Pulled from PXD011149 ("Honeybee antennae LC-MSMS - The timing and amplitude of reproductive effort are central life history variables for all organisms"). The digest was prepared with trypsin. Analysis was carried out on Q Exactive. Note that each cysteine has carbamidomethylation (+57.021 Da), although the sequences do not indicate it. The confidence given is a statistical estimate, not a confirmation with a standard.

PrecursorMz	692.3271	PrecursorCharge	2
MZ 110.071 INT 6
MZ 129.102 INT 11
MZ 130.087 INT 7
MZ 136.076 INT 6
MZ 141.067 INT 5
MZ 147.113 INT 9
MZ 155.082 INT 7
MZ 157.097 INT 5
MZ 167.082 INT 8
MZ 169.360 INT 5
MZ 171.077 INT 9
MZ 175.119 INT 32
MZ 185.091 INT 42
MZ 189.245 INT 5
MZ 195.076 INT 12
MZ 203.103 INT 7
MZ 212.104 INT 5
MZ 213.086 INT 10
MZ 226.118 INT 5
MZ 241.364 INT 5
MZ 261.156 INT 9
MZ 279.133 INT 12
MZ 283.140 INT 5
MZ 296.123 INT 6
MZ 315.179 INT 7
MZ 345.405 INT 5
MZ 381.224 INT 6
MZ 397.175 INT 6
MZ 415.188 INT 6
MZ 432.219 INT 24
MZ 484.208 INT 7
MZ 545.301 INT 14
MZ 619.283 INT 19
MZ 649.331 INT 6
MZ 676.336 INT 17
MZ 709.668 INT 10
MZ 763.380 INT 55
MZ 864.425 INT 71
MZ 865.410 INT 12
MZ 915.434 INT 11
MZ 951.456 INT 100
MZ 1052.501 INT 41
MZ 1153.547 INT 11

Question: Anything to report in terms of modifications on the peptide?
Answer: No, none.

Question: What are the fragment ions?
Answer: 951.456 y8; 864.425 y7; 763.380 y6; 1052.501 y9; 175.119 y1; 432.219 y3; 619.283 y11-NH3²⁺; 676.336 y5; 545.301 y4; 1153.547 y10; 213.086 b2-H2O; 203.103 a2; 415.188 b4-H2O

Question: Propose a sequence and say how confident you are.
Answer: ETTTSTSMIQER
Confidence: high

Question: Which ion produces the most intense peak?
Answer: At m/z 951.456: y8, corresponding to the last 8 residues (STSMIQER), charge 1+.

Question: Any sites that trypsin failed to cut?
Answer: No, none.

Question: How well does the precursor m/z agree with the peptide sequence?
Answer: A theoretical m/z of 692.3247 puts the error at +3.5 ppm.

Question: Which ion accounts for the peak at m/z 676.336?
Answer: The signal at m/z 676.336 is annotated y5: the last 5 residues (MIQER), charge 1+.